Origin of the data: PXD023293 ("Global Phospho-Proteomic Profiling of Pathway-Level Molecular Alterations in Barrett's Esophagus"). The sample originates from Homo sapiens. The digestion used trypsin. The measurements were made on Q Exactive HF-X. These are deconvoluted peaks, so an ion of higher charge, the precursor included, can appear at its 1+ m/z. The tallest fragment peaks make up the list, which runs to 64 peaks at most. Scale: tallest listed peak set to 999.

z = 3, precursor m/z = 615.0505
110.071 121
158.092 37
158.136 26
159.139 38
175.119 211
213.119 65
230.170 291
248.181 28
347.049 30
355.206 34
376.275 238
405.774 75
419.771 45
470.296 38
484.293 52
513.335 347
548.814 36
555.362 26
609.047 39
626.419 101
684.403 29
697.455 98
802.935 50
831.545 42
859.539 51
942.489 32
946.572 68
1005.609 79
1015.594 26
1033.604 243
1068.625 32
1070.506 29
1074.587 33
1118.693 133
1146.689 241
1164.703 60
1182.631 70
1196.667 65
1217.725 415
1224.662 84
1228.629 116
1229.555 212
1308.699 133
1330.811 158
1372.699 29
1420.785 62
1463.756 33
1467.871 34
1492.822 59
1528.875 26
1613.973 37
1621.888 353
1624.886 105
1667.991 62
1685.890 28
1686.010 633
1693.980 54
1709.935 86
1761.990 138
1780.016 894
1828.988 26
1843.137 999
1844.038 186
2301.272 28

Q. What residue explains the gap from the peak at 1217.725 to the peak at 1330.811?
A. A gap of 113.086 fits leucine or isoleucine (L/I), residue mass 113.084.

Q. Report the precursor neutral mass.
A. (m/z − 1.00728) × 3 = 1842.130 Da.

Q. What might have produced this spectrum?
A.
#1 [TMT6plex]-SK[TMT6plex]GQSSLALHK[TMT6plex]	99%

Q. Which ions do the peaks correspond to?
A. 1843.137 (p) | 1217.725 (b8) | 513.335 (y2) | 230.170 (whole tag) | 1033.604 (b6) | 1146.689 (b7) | 376.275 (y1) | 1330.811 (b9) | 1118.693 (a7) | 110.071 (H immonium) | 626.419 (y3) | 697.455 (y4) | 1005.609 (a6) | 405.774 (y5++) | 946.572 (b5) | 484.293 (y7-NH3++) | 859.539 (b4) | 831.545 (a4) | 609.047 (p-H2O+++) | 1467.871 (b10) | 1015.594 (b6-H2O)

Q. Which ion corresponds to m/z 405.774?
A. m/z 405.774 is identified as y5++, representing the last 5 residues (LALHK), charge 2+.